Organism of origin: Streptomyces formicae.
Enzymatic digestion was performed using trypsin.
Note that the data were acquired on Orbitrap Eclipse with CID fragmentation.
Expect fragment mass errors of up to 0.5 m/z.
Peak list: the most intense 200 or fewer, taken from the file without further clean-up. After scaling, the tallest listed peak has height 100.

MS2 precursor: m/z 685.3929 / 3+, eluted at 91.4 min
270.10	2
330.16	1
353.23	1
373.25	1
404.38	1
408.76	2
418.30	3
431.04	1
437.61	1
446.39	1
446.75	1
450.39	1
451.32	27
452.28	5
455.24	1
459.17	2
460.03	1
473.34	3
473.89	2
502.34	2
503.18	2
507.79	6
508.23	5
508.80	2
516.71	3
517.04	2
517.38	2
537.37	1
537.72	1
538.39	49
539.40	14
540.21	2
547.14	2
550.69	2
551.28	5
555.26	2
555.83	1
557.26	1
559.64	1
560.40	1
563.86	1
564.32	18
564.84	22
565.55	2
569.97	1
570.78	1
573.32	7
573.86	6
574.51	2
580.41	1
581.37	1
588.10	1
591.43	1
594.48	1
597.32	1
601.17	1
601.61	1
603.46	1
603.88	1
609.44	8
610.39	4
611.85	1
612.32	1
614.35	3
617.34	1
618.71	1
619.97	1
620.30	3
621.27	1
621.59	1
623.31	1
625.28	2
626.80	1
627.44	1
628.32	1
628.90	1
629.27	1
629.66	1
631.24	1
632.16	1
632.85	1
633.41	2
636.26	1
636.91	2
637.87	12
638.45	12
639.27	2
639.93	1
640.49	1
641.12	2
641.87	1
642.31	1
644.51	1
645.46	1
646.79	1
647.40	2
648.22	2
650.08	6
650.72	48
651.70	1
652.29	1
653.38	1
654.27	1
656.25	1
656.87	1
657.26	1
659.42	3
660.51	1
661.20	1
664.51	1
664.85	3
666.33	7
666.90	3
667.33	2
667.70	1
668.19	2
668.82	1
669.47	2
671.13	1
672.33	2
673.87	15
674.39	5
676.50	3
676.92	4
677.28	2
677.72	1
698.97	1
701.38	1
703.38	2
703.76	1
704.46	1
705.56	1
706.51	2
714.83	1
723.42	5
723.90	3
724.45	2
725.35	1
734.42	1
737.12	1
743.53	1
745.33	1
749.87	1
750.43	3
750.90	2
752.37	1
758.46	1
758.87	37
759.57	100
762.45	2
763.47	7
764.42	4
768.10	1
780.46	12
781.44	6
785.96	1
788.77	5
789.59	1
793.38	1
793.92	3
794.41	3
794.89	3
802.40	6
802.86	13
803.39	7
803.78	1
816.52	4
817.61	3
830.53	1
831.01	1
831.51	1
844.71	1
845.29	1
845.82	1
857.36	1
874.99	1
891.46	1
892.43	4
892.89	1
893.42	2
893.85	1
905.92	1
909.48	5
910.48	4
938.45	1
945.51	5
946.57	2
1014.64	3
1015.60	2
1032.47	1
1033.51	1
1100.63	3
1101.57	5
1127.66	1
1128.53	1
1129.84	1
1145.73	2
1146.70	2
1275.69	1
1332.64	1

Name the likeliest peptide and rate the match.
  (tmtpro)-VVEAIESIEGNASK(tmtpro) - 0.99

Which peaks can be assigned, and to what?
y(2) (538.39) | b(12) 2+ (758.87) | y(1) (451.32) | b(8)-H2O 2+ (564.32) | y(2) iso1 (539.40) | b(13) 2+ (802.86) | b(9) 2+ (637.87) | y(5) (780.46) | y(3) (609.44) | y(5)-NH3 (763.47) | b(8) 2+ (573.32) | y(5) iso1 (781.44) | y(1) iso1 (452.28) | b(6) (945.51) | y(6) (909.48) | y(5)-NH3 iso1 (764.42) | y(6)-NH3 (892.43) | b(5) (816.52) | y(3) iso1 (610.39) | b(3)-H2O (614.35) | y(10) 2+ (676.50) | b(6) iso1 (946.57)

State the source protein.
ThiJ/PfpI family protein (KY5_6644c, A0A291QJB4), residues 223 to 236.

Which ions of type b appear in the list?
b5, b6, b8, b9, b12 and b13.

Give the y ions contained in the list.
y1, y2, y3, y5, y6 and y10.